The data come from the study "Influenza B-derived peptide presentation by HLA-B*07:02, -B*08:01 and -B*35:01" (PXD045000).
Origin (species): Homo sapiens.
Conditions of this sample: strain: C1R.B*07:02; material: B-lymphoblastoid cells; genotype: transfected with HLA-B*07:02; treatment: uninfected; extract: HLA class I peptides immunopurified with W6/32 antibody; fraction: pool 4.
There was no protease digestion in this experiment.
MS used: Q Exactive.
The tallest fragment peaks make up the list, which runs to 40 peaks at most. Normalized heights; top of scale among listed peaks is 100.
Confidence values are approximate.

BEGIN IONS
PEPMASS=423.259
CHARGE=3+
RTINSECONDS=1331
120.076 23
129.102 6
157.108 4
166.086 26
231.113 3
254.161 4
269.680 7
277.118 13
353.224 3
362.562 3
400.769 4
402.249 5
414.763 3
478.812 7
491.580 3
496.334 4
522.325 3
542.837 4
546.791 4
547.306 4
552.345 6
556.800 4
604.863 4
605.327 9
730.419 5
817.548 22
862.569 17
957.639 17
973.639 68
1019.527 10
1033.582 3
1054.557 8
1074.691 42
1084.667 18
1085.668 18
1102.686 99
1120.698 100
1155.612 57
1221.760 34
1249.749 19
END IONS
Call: RPKRPPLKEF
Conf.: 90%
Lower-ranked matches: none found
PTMs: none | Elemental formula: C59H98N18O13 | Theoretical neutral mass: 1266.7561 Da | Backbone bonds with an ion: 4 of 9 | Stretches of unproven order: R1-P2, K3-R4, P5-K8
What each peak is: y1 166.086; b2 254.161; b4^2+ 269.680; y2-H2O 277.118; b7-NH3^2+ 414.763; b8-NH3^2+ 478.812; b9-H2O^2+ 542.837; y6 730.419; b8 973.639; a9 1074.691; b9-H2O 1084.667; b9-NH3 1085.668; b9 1102.686